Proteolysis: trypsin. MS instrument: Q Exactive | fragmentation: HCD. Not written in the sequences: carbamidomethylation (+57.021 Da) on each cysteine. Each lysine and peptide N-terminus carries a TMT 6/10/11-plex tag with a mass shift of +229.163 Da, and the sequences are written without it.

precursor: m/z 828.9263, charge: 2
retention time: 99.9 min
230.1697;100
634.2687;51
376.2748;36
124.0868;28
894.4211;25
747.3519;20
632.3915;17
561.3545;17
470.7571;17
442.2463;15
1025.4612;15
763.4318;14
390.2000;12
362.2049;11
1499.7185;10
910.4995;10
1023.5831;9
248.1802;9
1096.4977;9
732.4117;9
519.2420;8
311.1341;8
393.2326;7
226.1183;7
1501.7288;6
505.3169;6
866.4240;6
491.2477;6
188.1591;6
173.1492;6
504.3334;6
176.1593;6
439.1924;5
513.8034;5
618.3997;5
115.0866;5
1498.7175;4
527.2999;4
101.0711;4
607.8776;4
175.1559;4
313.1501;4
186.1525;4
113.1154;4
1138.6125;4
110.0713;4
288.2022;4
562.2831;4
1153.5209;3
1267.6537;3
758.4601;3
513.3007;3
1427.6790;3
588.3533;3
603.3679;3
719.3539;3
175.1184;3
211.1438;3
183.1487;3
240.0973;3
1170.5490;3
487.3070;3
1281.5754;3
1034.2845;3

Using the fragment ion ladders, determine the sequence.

For precursor m/z 828.9263 and charge 2+: neutral mass 1655.838 Da.

y series, C-terminal residue first, counted from water plus a proton (19.018):
y1 376.2748: +357.2570 = K(+229.16)
y2 504.3334: +128.0586 = Q
y3 561.3545: +57.0211 = G
y4 632.3915: +71.0370 = A
y5 763.4318: +131.0403 = M
y6 910.4995: +147.0677 = F
y7 1023.5831: +113.0836 = L/I
y8 1138.6125: +115.0294 = D
y9 1267.6537: +129.0412 = E
Between the last y ion and the whole peptide (MH+): 389.19 = C(+57.02) with the terminal +229.16

b ladder (N-terminus first), start = proton (1.007):
b1 390.2000: +389.1927 = C(+57.02) with the terminal +229.16
b2 519.2420: +129.0420 = E
b3 634.2687: +115.0267 = D
b4 747.3519: +113.0832 = L/I
b5 894.4211: +147.0692 = F
b6 1025.4612: +131.0401 = M
b7 1096.4977: +71.0365 = A
b8 1153.5209: +57.0232 = G
b9 1281.5754: +128.0545 = Q
The whole peptide (MH+ - H2O) lies 357.26 above the last b ion, matching K(+229.16)

CEDLFMAGQK matches; calculated mass 1655.842 Da. The mass differences alone cannot distinguish L from I.

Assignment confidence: very high, 99%
Ions assigned:
* 101.0711 = imm. Q
* 230.1697 = cleaved tag
* 362.2049 = a1
* 376.2748 = y1
* 390.2000 = b1
* 487.3070 = y2-NH3
* 491.2477 = a2
* 504.3334 = y2
* 519.2420 = b2
* 561.3545 = y3
* 632.3915 = y4
* 634.2687 = b3
* 719.3539 = a4
* 747.3519 = b4
* 763.4318 = y5
* 866.4240 = a5
* 894.4211 = b5
* 910.4995 = y6
* 1023.5831 = y7
* 1025.4612 = b6
* 1096.4977 = b7
* 1138.6125 = y8
* 1153.5209 = b8
* 1267.6537 = y9
* 1281.5754 = b9